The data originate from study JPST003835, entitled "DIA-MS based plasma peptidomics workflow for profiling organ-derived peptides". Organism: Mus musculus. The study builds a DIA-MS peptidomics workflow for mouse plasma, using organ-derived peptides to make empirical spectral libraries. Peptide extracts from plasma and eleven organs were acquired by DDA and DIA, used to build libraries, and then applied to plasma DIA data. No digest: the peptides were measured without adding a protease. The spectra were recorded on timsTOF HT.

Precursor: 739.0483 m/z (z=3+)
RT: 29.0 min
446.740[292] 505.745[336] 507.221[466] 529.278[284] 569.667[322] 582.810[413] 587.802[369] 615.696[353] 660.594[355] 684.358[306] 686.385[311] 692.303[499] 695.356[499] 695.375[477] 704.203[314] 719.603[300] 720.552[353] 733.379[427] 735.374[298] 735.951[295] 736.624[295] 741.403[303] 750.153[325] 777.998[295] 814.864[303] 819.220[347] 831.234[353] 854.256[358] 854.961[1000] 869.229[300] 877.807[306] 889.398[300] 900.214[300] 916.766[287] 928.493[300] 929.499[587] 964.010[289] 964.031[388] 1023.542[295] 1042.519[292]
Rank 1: SGGSAFGQVKSSVSQIKSYGQL - 0.90
Modified residues: none
Elemental formula: C96H155N27O33
Mass error: -2.3 ppm
Intensity explained: 30%
Bonds covered: 7 of 21
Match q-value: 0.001
Ions assigned:
507.221  b6
587.802  b13-18^2+
692.303  b8
695.375  y6
733.379  precursor-17^3+
854.961  y16^2+
928.493  y17^2+
964.010  y18^2+
1023.542  y9
1042.519  b21^2+